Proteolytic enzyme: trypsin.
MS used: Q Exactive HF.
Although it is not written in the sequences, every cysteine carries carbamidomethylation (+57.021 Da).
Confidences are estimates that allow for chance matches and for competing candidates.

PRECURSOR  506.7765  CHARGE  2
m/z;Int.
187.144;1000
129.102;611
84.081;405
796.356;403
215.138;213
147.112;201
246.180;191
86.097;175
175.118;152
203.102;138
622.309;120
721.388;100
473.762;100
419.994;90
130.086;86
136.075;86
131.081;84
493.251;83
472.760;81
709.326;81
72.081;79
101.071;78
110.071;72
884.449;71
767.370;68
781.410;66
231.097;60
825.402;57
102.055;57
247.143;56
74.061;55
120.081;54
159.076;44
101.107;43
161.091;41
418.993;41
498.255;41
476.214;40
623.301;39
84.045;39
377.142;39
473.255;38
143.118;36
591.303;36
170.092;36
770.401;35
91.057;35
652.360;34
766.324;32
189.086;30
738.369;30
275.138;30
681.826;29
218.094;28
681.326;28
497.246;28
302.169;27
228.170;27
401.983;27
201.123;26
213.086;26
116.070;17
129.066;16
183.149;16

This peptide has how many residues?
Residues: 8.

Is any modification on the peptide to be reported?
No, nothing to report.

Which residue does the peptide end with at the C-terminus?
Lysine (K)

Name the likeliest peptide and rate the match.
KYVFNDVK (99%)

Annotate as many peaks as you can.
147.11: y1 +K, 246.18: y2 +V, 721.39: y6, 884.45: y7 +Y, 767.37: b6, 129.10: y1-H2O, 130.09: y1-NH3, 228.17: y2-H2O, 275.14: b2-NH3, 101.11: a1, 72.08: imm. V, 84.08: imm. K-NH3, 120.08: imm. F, 136.08: imm. Y